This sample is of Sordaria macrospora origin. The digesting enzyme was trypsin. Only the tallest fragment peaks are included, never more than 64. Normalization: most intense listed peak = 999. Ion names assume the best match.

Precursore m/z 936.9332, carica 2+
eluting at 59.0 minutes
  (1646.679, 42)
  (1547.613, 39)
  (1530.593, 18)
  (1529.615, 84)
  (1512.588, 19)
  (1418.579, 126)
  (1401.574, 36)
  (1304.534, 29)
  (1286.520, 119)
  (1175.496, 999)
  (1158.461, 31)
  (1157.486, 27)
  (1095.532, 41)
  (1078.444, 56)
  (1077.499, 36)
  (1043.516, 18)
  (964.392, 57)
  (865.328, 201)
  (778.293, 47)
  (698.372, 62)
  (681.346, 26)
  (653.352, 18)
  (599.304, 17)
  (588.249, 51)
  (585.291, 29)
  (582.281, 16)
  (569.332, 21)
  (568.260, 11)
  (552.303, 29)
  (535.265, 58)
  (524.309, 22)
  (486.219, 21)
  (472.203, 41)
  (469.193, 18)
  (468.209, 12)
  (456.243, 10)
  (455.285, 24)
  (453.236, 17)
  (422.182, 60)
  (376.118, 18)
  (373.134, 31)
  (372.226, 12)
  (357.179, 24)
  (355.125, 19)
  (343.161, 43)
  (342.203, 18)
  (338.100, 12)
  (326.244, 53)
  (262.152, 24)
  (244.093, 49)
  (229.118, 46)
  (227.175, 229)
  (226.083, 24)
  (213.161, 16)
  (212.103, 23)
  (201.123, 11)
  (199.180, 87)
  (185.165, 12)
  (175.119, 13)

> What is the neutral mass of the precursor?
Mass (neutral) 1871.852 Da, computed as (m/z − 1.00728) × 2.

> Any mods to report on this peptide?
Yes. Modification(s): phosphorylation on Y11 and carbamidomethylation on C13.

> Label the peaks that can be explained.
y1 +R 175.119, y2 +S 262.152, y3 +C[Carbamidomethyl] 422.182, y4 +I 535.265, y5 +Y[Phospho] 778.293, y6 +S 865.328, y7 +V 964.392, y8 +N 1078.444, y9 +P 1175.496, y9^2 588.249, y10 +E 1304.534, y11 +N 1418.579, y12 +E 1547.613, y13 +V 1646.679, b2 +IL 227.175, b3 +V 326.244, b4 +E 455.285, b5 +N 569.332, b6 +E 698.372, y9-H2O 1157.486, y9-NH3 1158.461, y10-H2O 1286.520, y12-H2O 1529.615, y12-NH3 1530.593, b5-NH3 552.303, b6-NH3 681.346, a2 199.180, internal LV-CO 185.165, internal VE-CO 201.123, internal PN 212.103, internal LV 213.161, internal EN-H2O 226.083, internal VE 229.118, internal EN 244.093, internal LVE 342.203, internal VEN 343.161, internal ENE-H2O 355.125, internal ENE 373.134, internal LVEN 456.243, internal VENE 472.203

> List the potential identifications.
ILVENEPNVSY[Phospho]IC[Carbamidomethyl]SR - 99%